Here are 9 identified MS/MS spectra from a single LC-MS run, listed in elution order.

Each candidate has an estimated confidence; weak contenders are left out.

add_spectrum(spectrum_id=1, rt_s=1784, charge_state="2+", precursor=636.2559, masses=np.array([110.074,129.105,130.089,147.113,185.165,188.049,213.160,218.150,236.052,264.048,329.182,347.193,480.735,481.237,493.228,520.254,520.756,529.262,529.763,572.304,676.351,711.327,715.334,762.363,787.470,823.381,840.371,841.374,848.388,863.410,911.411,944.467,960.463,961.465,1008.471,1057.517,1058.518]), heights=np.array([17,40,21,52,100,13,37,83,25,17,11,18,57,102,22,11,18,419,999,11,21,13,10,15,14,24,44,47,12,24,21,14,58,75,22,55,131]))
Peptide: NC(mmts)GQM(ox)SEIEAK
Confidence: 90%
Peak annotations: 130.09 [y1-NH3], 147.11 [y1], 218.15 [y2], 236.05 [a2], 264.05 [b2], 329.18 [y3-H2O], 347.19 [y3], 676.35 [y6], 823.38 [y7], 944.47 [y9-CH4SO], 1008.47 [y9]
Another precursor seems to contribute: VIPPTGQTEEAK/2 at m/z 635.34, with 213.16 [b2], 762.36 [y7], 863.41 [y8], 960.46 [y9], 1057.52 [y10]

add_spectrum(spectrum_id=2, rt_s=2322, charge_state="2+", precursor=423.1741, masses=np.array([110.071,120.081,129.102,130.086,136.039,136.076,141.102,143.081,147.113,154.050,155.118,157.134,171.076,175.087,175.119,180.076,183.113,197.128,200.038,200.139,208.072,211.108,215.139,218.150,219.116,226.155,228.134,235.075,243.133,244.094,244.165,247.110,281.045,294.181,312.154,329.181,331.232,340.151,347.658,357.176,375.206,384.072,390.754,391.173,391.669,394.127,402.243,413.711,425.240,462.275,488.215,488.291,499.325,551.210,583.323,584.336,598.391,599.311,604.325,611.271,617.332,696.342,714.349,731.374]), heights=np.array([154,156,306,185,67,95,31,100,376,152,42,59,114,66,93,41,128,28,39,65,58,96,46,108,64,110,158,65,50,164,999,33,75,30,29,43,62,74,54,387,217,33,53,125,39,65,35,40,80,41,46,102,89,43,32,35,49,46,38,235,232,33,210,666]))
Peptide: SM(ox)C(mmts)MLAK
Confidence: 90%
Peak annotations: 129.10 [y1-H2O], 130.09 [y1-NH3], 147.11 [y1], 171.08 [b2-CH4SO], 200.14 [y2-H2O], 218.15 [y2], 235.08 [b2], 331.23 [y3], 384.07 [b3], 391.17 [parent-CH4SO++], 462.28 [y4], 611.27 [y5]

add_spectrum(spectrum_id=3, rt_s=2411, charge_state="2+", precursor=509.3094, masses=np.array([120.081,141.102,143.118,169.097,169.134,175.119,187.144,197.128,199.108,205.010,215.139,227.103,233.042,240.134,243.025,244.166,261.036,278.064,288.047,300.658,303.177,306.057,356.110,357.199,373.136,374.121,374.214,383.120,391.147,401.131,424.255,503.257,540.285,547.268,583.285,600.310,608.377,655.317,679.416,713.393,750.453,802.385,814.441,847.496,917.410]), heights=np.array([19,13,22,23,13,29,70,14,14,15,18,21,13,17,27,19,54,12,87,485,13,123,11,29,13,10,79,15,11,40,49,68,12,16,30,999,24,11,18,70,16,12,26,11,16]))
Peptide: AVPAAPAPVPK
Confidence: 90%
Peak annotations: 143.12 [a2], 244.17 [y2], 424.26 [y9++], 608.38 [y6], 679.42 [y7], 750.45 [y8], 847.50 [y9]
Another precursor seems to contribute: VDFDDIHR/2 at m/z 508.74, with 175.12 [y1], 540.29 [y4], 655.32 [y5], 802.39 [y6], 917.41 [y7]

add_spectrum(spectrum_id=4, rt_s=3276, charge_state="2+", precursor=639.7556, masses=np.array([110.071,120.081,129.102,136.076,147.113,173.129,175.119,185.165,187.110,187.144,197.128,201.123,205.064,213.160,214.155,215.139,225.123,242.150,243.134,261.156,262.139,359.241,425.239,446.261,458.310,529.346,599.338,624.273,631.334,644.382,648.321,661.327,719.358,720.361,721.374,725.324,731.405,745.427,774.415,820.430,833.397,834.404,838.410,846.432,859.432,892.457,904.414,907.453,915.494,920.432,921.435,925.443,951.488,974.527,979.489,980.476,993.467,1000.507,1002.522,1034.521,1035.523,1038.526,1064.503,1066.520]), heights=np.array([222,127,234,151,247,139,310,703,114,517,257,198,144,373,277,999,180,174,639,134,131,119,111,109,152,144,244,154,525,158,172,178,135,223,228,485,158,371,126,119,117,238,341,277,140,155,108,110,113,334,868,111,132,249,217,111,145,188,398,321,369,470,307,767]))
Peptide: M(ox)GC(mmts)GM(ox)AEFLNK
Confidence: 90%
Peak annotations: 120.08 [imm F], 129.10 [y1-H2O], 147.11 [y1], 205.06 [b2], 261.16 [y2], 925.44 [y8]

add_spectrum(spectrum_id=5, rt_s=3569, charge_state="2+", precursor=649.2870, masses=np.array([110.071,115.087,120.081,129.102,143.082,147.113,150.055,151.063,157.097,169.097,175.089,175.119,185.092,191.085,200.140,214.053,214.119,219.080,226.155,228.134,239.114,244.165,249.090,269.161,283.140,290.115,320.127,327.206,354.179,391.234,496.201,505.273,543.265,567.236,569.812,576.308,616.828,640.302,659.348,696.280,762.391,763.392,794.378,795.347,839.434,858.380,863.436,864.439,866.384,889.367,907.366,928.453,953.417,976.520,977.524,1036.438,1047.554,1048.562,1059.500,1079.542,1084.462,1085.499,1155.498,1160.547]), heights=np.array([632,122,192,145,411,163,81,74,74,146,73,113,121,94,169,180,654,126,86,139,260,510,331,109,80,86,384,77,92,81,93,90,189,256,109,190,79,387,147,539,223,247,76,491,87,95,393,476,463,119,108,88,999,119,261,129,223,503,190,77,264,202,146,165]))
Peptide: AAAMSAVEAATC(mmts)R
Confidence: 99%
Peak annotations: 115.09 [a2], 143.08 [b2], 175.12 [y1], 214.12 [b3], 290.12 [int AMS], 496.20 [y4], 567.24 [y5], 696.28 [y6], 795.35 [y7], 866.38 [y8], 953.42 [y9], 1084.46 [y10], 1155.50 [y11]
Another precursor seems to contribute: TM(ox)ALTWASSGVR/2 at m/z 648.33, with 249.09 [b2], 320.13 [b3], 505.27 [y5], 576.31 [y6], 762.39 [y7], 863.44 [y8], 976.52 [y9], 1047.55 [y10]

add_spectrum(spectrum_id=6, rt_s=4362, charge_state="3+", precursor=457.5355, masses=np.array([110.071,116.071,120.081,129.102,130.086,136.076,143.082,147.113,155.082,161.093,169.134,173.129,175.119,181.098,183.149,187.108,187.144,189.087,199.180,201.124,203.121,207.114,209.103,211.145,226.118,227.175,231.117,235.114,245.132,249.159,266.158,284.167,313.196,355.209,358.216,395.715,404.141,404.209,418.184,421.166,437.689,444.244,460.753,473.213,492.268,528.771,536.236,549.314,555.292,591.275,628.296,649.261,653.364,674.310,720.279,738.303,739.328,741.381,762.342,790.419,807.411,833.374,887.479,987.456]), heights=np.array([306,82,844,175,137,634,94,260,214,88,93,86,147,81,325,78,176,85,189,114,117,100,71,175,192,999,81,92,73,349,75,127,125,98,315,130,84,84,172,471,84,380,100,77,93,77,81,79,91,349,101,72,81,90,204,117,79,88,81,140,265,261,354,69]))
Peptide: FSDVSPM(ox)GLPC(mmts)R
Confidence: 90%
Peak annotations: 120.08 [imm F], 175.12 [y1], 207.11 [a2], 404.14 [y3-NH3], 418.18 [y7++], 421.17 [y3], 536.24 [b5], 591.28 [y5], 674.31 [y6-CH4SO], 738.30 [y6]

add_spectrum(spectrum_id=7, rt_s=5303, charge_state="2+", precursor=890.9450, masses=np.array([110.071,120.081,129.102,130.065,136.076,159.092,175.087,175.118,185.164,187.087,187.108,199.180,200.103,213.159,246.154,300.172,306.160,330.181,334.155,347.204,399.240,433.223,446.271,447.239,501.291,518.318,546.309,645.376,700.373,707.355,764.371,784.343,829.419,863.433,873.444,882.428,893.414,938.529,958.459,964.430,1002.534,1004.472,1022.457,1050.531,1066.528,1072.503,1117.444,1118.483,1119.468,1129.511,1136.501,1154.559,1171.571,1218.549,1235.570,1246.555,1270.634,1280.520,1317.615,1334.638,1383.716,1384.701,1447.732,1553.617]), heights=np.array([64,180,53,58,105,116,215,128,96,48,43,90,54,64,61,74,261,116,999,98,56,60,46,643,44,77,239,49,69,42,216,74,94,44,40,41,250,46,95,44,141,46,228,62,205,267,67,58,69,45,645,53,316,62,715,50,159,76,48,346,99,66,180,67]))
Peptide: FWLVVNEEGNM(ox)VTAR
Confidence: 99%
Peak annotations: 120.08 [imm F], 159.09 [imm W], 175.12 [y1], 185.16 [int LV-CO], 213.16 [int LV], 246.15 [y2], 300.17 [int WL], 306.16 [a2], 330.18 [y3-NH3], 334.16 [b2], 347.20 [y3], 399.24 [int WLV], 446.27 [y4], 447.24 [b3], 546.31 [b4], 645.38 [b5], 700.37 [y7-CH4SO], 707.36 [y6], 764.37 [y7], 829.42 [y8-CH4SO], 882.43 [parent-NH3++], 893.41 [y8], 958.46 [y9-CH4SO], 1022.46 [y9], 1072.50 [y10-CH4SO], 1118.48 [y10-H2O], 1119.47 [y10-NH3], 1136.50 [y10], 1171.57 [y11-CH4SO], 1218.55 [y11-NH3], 1235.57 [y11], 1270.63 [y12-CH4SO], 1334.64 [y12], 1383.72 [y13-CH4SO], 1447.73 [y13]

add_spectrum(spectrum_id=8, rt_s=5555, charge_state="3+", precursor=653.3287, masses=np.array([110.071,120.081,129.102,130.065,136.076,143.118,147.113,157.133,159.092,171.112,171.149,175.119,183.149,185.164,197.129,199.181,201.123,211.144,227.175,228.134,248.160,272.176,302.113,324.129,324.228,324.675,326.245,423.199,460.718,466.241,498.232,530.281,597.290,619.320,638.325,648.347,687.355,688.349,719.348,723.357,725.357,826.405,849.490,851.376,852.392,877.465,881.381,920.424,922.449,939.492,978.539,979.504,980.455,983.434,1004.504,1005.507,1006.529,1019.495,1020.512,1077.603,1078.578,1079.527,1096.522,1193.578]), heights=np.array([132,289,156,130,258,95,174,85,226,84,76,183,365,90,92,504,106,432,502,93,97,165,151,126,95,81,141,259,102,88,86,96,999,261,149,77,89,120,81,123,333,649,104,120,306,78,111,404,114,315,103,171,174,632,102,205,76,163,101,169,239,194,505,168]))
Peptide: GHEVPVWDVLTSNYVSR
Confidence: 99%
Peak annotations: 110.07 [imm H], 136.08 [imm Y], 159.09 [imm W], 175.12 [y1], 324.13 [b3], 423.20 [b4], 460.72 [b8++], 498.23 [int PVWD], 619.32 [b6], 638.33 [y5], 725.36 [y6], 826.41 [y7], 920.42 [b8], 939.49 [y8], 1019.50 [b9]

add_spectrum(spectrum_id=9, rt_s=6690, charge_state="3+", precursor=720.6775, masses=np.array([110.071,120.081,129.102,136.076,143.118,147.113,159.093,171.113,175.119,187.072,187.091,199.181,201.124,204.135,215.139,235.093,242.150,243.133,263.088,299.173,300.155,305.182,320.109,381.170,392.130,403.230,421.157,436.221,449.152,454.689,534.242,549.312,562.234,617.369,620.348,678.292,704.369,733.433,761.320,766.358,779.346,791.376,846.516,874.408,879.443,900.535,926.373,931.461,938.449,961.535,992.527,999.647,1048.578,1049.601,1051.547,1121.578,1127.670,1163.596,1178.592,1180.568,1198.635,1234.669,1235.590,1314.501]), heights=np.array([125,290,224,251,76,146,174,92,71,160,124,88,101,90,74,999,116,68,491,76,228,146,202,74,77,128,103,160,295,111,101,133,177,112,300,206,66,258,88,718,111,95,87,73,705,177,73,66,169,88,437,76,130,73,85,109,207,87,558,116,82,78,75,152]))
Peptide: KADC(mmts)TITM(ox)ADSDLLALMTGK
Confidence: 99%
Peak annotations: 129.10 [y1-H2O], 147.11 [y1], 204.14 [y2], 305.18 [y3], 381.17 [b7-H2O++], 436.22 [y4], 454.69 [b8-H2O++], 549.31 [y5], 620.35 [y6], 678.29 [b6], 733.43 [y7], 761.32 [b7-H2O], 779.35 [b7], 846.52 [y8], 926.37 [b8], 961.54 [y9], 1048.58 [y10], 1163.60 [y11], 1314.50 [b12]
Another precursor seems to contribute: C(mmts)LGELIC(mmts)TLNAAK/2 at m/z 720.84, with 263.09 [b2], 320.11 [b3], 403.23 [y4], 449.15 [b4], 562.23 [b5], 766.36 [y7], 879.44 [y8], 992.53 [y9], 1178.59 [y11]

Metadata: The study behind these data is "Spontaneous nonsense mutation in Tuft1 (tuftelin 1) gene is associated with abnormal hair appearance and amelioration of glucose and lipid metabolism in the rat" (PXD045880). Sample species: Rattus norvegicus. Experimental condition: strain: BXH6 recombinant inbred; material: liver; genotype: Tuft1 nonsense mutant. The peptides result from digestion with trypsin. Which instrument and fragmentation? Orbitrap Exploris 480 and HCD.